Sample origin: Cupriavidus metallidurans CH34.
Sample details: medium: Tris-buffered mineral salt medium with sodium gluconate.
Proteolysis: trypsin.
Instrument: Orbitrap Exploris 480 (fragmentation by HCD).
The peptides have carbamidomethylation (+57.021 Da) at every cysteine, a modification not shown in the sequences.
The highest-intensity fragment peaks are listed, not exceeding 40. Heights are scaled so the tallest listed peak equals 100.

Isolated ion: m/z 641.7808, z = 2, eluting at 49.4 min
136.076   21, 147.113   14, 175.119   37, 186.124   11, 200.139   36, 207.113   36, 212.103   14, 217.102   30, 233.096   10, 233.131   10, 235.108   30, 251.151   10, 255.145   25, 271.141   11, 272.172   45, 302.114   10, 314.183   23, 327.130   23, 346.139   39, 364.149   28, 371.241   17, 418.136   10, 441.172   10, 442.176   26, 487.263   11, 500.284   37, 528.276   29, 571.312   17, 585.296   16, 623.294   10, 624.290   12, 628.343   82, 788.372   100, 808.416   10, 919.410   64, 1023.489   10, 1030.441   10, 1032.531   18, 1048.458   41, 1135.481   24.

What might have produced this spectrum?
FSEMCGAEVPR (prob. 0.99)

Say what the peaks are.
y1 175.12, a2 207.11, b2 235.11, y2-NH3 255.15, y2 272.17, b3-H2O 346.14, b3 364.15, y3 371.24, y4 500.28, y6 628.34, y7 788.37, y8 919.41, y9-H2O 1030.44, y9 1048.46, y10 1135.48

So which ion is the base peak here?
Ion y7 is the peak at m/z 788.372: the last 7 residues (CGAEVPR), charge 1+.